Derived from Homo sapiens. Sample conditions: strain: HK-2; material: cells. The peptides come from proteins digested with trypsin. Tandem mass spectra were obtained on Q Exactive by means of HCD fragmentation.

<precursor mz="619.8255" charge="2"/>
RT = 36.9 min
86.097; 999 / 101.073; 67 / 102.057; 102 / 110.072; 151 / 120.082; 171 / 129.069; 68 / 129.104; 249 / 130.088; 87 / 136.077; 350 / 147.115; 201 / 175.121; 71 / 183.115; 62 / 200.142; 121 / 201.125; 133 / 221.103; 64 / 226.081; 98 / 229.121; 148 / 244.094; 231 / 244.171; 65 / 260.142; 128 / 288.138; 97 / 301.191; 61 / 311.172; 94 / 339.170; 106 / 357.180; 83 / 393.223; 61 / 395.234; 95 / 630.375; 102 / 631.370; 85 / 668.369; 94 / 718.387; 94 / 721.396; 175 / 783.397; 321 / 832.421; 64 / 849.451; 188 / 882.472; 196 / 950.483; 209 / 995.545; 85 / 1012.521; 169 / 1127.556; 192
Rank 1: ENLVDSSVTFK
ID confidence: very strong
Theoretical neutral mass: 1237.6190 Da; Precursor error: +14.0 ppm; Backbone bonds with an ion: 6 of 10; Organism: Homo sapiens; Precursor neutral mass: 1237.636 Da
Identified fragments: L/I immonium 86.097 | a1 102.057 | F immonium 120.082 | y1-H2O 129.104 | y1-NH3 130.088 | y1 147.115 | int VT-H2O 183.115 | int VT 201.125 | b2-H2O 226.081 | b2 244.094 | b3-H2O 339.170 | b3 357.180 | y3 395.234 | y6 668.369 | y7 783.397 | y8 882.472 | y9 995.545